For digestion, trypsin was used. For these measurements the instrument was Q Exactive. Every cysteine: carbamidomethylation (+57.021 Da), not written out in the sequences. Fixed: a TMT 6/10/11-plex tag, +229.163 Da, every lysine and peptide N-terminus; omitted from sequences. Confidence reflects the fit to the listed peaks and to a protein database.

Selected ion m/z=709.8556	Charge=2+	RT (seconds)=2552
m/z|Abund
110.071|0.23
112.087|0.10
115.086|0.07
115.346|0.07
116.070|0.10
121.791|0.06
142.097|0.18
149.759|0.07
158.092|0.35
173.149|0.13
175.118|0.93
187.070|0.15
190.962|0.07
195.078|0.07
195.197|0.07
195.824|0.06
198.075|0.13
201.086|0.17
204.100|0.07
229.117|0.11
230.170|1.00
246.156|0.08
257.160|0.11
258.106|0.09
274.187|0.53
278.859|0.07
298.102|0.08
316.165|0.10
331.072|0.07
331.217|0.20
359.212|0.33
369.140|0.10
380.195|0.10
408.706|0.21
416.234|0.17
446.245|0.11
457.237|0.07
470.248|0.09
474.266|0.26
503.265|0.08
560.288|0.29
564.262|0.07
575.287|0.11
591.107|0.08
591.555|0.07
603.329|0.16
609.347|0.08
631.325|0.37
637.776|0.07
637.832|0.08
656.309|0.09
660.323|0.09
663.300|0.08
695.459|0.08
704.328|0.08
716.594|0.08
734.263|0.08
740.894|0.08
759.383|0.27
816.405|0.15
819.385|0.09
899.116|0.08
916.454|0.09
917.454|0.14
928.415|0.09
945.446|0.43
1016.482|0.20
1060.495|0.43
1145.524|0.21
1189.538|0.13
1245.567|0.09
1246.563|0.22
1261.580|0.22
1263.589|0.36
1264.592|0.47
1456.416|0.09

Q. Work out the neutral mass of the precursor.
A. The expression (m/z − 1.00728) × 2 evaluates to 1417.697 Da.

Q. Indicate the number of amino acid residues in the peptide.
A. It contains 12 residues.

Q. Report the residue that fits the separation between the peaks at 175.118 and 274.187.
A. The gap comes to 99.069. The residue that fits is valine (V), residue mass 99.068.

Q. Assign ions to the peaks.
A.
| m/z | ion |
|---|---|
| 175.12 | y(1) |
| 274.19 | y(2) |
| 474.27 | y(4) |
| 660.32 | y(6) |
| 916.45 | y(9) |
| 1060.50 | y(11) |
| 359.21 | b(1) |
| 416.23 | b(2) |
| 503.27 | b(3) |
| 560.29 | b(4) |
| 631.33 | b(5) |
| 759.38 | b(6) |
| 816.41 | b(7) |
| 945.45 | b(8) |
| 1016.48 | b(9) |
| 1145.52 | b(10) |
| 158.09 | y(1)-NH3 |
| 257.16 | y(2)-NH3 |
| 457.24 | y(4)-NH3 |
| 928.42 | b(8)-NH3 |
| 331.22 | a(1) |
| 603.33 | a(5) |
| 917.45 | a(8) |
| 187.07 | int(GE) |
| 201.09 | int(EA) |
| 229.12 | int(EV) |
| 258.11 | int(GEA) |
| 112.09 | imm(R-NH3) |
| 230.17 | tag ion |

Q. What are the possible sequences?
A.
- EGSGAQGEAEVR [0.99]

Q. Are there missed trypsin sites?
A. Zero.

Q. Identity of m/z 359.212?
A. The peak at m/z 359.212 is assigned to b(1), which represents the first residue (E), charge 1+.

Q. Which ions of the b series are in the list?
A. b1, b2, b3, b4, b5, b6, b7, b8, b9 and b10.